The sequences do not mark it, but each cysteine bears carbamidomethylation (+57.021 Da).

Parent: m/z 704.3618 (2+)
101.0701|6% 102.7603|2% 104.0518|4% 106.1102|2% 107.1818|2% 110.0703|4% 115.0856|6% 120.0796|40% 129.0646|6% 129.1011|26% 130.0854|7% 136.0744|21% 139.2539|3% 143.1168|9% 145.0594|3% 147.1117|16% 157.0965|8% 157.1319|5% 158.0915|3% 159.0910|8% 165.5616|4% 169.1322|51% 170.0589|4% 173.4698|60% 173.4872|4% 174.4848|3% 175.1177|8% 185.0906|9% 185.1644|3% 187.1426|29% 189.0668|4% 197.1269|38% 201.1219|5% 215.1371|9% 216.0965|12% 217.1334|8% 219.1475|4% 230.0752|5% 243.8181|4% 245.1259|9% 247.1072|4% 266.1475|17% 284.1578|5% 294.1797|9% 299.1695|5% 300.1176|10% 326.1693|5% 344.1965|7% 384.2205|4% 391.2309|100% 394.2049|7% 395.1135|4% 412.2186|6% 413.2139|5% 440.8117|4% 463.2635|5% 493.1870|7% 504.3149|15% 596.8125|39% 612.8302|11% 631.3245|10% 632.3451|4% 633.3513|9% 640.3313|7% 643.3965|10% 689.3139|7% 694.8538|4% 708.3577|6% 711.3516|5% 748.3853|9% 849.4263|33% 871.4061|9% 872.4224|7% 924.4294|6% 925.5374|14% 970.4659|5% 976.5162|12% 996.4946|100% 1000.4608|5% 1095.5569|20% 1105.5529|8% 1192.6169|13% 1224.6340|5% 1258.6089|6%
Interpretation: AGSPVFTDEIPFK
Assignment confidence: near certain
Mods: none | Molecular formula: C66H98N14O20 | Monoisotopic mass: 1406.7082 Da | Mass error: +0.6 ppm | Bonds covered: 11 of 12 | Residues the ladder does not order: A1-G2
What each peak is: 101.07 a2, 120.08 immonium F, 129.06 b2, 129.10 y1-H2O, 130.09 y1-NH3, 145.06 internal GS, 147.11 y1, 157.10 internal SP-CO, 169.13 internal PV-CO, 185.09 internal SP, 197.13 internal PV, 216.10 b3, 217.13 internal PF-CO, 245.13 internal PF, 266.15 internal SPV-H2O, 284.16 internal SPV, 294.18 y2, 344.20 internal PVF, 384.22 a5, 391.23 y3, 394.20 b5-H2O, 412.22 b5, 493.19 internal FTDE, 504.31 y4, 596.81 y10++, 631.32 y11-H2O++, 633.35 y5, 640.33 y11++, 689.31 internal PVFTDE, 748.39 y6, 849.43 y7, 996.49 y8, 1095.56 y9, 1192.62 y10

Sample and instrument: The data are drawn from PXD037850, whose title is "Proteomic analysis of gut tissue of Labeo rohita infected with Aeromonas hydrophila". In terms of species, the sample is from Labeo rohita. Digestion protease: trypsin. Which instrument and fragmentation? Orbitrap Fusion and HCD.